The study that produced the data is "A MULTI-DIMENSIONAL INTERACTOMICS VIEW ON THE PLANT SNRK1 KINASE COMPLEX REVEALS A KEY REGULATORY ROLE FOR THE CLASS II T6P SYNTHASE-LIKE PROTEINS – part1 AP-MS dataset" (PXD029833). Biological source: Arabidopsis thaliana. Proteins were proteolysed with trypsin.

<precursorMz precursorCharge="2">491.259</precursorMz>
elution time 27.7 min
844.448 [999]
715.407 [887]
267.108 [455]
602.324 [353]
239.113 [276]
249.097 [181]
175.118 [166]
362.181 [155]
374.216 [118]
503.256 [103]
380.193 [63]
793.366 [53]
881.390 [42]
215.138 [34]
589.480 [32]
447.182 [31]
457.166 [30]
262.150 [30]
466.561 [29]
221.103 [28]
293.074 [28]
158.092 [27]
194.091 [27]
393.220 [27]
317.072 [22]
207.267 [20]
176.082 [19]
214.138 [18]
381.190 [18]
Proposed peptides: {"HEIVEQAR": 0.99}
Modifications: none; Chemical formula: C41H68N14O14; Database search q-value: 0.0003; Neutral mass: 980.503 Da
Peak assignments:
175.118	y1
374.216	y3
503.256	y4
602.324	y5
715.407	y6
844.448	y7
267.108	b2
380.193	b3
158.092	y1-NH3
249.097	b2-H2O
362.181	b3-H2O
239.113	a2